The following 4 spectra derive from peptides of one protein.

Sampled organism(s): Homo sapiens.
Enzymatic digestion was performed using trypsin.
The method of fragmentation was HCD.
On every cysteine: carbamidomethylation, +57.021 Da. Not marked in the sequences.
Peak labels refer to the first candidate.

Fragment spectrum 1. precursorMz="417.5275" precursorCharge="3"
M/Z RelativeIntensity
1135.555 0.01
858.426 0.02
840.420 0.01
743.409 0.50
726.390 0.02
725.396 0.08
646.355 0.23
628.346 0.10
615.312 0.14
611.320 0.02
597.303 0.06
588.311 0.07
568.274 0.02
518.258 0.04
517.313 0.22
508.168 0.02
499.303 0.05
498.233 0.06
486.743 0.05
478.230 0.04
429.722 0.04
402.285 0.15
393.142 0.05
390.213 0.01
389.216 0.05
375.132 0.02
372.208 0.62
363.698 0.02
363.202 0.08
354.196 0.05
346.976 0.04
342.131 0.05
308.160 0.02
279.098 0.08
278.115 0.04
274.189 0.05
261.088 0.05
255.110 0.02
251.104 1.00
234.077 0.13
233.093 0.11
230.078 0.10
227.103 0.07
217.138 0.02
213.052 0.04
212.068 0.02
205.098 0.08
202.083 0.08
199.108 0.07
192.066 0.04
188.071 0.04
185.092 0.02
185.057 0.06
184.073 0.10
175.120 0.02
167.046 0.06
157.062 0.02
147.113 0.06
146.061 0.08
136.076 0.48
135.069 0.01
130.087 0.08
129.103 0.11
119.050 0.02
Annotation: y1 at 147.113, y3 at 402.285, y4 at 517.313, y5 at 646.355, y6 at 743.409, y6++ at 372.208, y7 at 858.426, y7++ at 429.722, y8++ at 486.743, y9 at 1135.555, y9++ at 568.274, b2 at 279.098, b3 at 393.142, b4 at 508.168, y1-H2O at 129.103, y1-NH3 at 130.087, y4-H2O at 499.303, y5-H2O at 628.346, y6-H2O at 725.396, y6-NH3 at 726.390, y6-H2O++ at 363.202, y6-NH3++ at 363.698, y7-H2O at 840.420, y8-NH3++ at 478.230, b2-H2O at 261.088, b3-H2O at 375.132, a2 at 251.104, PE-CO internal at 199.108, ND-CO internal at 202.083, PE internal at 227.103, ND internal at 230.078, YN internal at 278.115, DPE internal at 342.131, PEDR internal at 498.233, PEDRV internal at 597.303, imm. Y at 136.076
Possible peptides:
1. N[Deamidated]YNDPEDRVK, 99%

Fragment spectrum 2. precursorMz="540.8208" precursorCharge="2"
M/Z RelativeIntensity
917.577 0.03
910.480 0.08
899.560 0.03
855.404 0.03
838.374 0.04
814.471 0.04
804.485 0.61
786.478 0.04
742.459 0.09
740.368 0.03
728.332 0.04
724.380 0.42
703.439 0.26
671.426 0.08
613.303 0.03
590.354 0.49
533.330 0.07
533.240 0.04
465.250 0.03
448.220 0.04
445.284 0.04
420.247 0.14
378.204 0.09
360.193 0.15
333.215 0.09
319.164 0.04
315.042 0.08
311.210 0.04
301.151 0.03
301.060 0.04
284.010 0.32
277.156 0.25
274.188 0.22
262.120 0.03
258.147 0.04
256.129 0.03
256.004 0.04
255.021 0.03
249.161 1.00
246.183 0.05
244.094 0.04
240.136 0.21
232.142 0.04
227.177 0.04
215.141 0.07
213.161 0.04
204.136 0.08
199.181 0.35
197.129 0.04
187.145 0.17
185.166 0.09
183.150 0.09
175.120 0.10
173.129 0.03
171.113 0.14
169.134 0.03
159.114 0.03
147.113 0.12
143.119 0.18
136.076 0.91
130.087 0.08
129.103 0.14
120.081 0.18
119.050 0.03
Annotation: y1 at 147.113, y2 at 246.183, y3 at 333.215, y4 at 420.247, y5 at 533.330, y6 at 590.354, y7 at 703.439, y8 at 804.485, y9 at 917.577, b2 at 277.156, b3 at 378.204, y1-H2O at 129.103, y1-NH3 at 130.087, y8-H2O at 786.478, y9-H2O at 899.560, b3-H2O at 360.193, a2 at 249.161, IG-CO internal at 143.119, IG internal at 171.113, LT-CO internal at 187.145, LT-H2O internal at 197.129, LT internal at 215.141, GLS-H2O internal at 240.136, GLS internal at 258.147, imm. Y at 136.076
Possible peptides:
1. YLTIGLSSVK, 99%

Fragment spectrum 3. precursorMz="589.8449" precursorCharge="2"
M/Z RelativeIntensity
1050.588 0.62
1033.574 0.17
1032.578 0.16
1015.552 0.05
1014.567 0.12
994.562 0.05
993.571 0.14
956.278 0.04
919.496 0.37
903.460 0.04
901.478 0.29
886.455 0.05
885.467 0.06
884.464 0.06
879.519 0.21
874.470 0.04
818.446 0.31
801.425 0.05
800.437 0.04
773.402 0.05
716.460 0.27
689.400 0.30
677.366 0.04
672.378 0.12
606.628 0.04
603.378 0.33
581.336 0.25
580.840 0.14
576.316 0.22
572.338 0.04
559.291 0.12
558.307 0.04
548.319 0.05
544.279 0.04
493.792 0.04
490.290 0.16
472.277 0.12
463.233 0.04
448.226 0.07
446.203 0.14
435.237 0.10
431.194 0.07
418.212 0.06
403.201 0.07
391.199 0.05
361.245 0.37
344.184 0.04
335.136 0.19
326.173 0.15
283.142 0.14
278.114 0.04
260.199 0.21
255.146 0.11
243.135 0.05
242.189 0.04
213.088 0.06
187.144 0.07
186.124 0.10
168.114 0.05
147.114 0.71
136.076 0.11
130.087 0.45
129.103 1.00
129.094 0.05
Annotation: y1 at 147.114, y2 at 260.199, y3 at 361.245, y4 at 490.290, y5 at 603.378, y6 at 716.460, y7 at 879.519, y8 at 993.571, y9 at 1050.588, b2 at 186.124, b4 at 463.233, b5 at 576.316, b6 at 689.400, b7 at 818.446, b8 at 919.496, b9 at 1032.578, y1-H2O at 129.103, y1-NH3 at 130.087, y2-H2O at 242.189, y4-H2O at 472.277, b2-H2O at 168.114, b3-NH3 at 283.142, b4-NH3 at 446.203, b5-H2O at 558.307, b5-NH3 at 559.291, b6-NH3 at 672.378, b7-H2O at 800.437, b7-NH3 at 801.425, b8-H2O at 901.478, b9-H2O at 1014.567, b9-NH3 at 1015.552, a4 at 435.237, a5 at 548.319, p-H2O++ at 580.840, p-NH3++ at 581.336, LE internal at 243.135, NY internal at 278.114, LET-H2O internal at 326.173, GNY internal at 335.136, LET internal at 344.184, NYL internal at 391.199, imm. Y at 136.076, b9 13C at 1033.574
Possible peptides:
1. KGNYLLETIK, 99%

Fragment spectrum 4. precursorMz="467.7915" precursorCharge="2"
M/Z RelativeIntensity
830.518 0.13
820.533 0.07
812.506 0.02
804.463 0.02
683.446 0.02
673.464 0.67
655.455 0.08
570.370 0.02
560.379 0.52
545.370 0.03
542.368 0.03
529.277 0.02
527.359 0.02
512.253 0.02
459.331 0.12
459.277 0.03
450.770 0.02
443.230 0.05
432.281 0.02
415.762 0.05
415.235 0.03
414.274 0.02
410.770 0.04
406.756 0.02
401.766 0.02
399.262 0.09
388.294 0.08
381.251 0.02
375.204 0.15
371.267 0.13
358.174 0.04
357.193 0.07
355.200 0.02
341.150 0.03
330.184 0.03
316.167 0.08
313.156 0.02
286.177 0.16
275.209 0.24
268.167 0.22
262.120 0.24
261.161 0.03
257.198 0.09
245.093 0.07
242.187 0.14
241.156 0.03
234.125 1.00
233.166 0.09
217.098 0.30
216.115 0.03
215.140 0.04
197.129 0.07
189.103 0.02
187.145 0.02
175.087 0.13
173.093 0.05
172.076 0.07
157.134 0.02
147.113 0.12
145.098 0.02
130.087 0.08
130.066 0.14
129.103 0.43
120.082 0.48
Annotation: y1 at 147.113, y2 at 275.209, y3 at 388.294, y4 at 459.331, y5 at 560.379, y6 at 673.464, y7 at 820.533, y7++ at 410.770, b2 at 262.120, b3 at 375.204, y1-H2O at 129.103, y1-NH3 at 130.087, y2-H2O at 257.198, y3-NH3 at 371.267, y5-H2O at 542.368, y6-H2O at 655.455, y7-H2O++ at 401.766, b2-NH3 at 245.093, b3-H2O at 357.193, b3-NH3 at 358.174, b5-H2O at 529.277, a2 at 234.125, p-NH3++ at 459.277, TA-CO internal at 145.098, TA internal at 173.093, LT-CO internal at 187.145, LT-H2O internal at 197.129, LT internal at 215.140, FL-CO internal at 233.166, IK internal at 242.187, FL internal at 261.161, LTA-H2O internal at 268.167, LTA internal at 286.177, LTAI internal at 399.262, TAIK internal at 414.274, imm. F at 120.082
Possible peptides:
1. NFLTAIKK, 99%

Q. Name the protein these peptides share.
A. Alpha-1,3-mannosyl-glycoprotein 4-beta-N-acetylglucosaminyltransferase C (MGAT4C, Q9UBM8).

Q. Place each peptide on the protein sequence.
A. YLTIGLSSVK (100-109), KGNYLLETIK (112-121), NYNDPEDRVK (188-197), NFLTAIKK (232-239).

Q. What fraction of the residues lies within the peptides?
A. They cover 8% of the protein, 38 of its 478 residues.